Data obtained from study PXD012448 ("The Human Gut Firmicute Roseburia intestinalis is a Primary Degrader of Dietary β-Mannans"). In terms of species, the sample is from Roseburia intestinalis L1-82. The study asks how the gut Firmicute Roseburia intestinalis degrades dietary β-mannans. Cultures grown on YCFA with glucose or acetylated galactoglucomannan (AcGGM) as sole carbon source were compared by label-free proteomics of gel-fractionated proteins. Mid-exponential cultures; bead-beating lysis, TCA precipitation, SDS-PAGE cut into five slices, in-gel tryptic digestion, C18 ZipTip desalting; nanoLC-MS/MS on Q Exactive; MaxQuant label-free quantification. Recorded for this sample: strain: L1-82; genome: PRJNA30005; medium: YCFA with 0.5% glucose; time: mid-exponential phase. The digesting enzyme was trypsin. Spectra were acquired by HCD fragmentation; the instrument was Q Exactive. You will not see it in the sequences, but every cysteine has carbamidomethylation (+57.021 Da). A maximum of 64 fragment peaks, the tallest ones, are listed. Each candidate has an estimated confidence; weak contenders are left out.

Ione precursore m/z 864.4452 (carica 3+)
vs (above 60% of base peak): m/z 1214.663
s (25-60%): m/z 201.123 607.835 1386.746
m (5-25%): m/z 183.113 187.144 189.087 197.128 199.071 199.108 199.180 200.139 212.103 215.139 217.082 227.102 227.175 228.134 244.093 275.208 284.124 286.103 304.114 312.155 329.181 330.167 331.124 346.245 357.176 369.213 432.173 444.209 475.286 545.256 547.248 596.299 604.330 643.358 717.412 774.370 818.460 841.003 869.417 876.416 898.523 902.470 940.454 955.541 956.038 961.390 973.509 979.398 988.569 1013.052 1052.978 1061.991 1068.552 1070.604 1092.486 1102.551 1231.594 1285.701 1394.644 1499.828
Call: ISESMTSENLITAPEGITLEEAKK (confidence 99%)
Mass error: +3.5 ppm; Share of listed intensity explained: 76%; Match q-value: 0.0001; Protein match: Inosine-5'-monophosphate dehydrogenase (guaB, C7GAD8); Residues: 148-171; Stretches of unproven order: I1-S2, S4-N9, P14-E15, G16-I17
Fragment ions:
183.113	b2-H2O
187.144	int. IT-CO
189.087	int. TS
197.128	int. IT-H2O
199.071	int. SE-H2O
199.108	int. PE-CO
199.180	int. LI-CO
200.139	int. AK
201.123	b2
215.139	int. IT
217.082	int. SE
227.102	int. PE
227.175	int. LI
228.134	int. NL
244.093	int. EN
275.208	y2
284.124	int. PEG
286.103	int. SES-H2O
304.114	int. SES
312.155	b3-H2O
329.181	int. EAK
330.167	b3
331.124	int. SEN
346.245	y3
357.176	int. ENL
432.173	int. TSEN
444.209	int. SENL
475.286	y4
604.330	y5
607.835	y11 2+
643.358	y12 2+
717.412	y6
818.460	y7
961.390	b9-H2O
979.398	b9
988.569	y9
1092.486	b10
1214.663	y11
1285.701	y12
1386.746	y13
1499.828	y14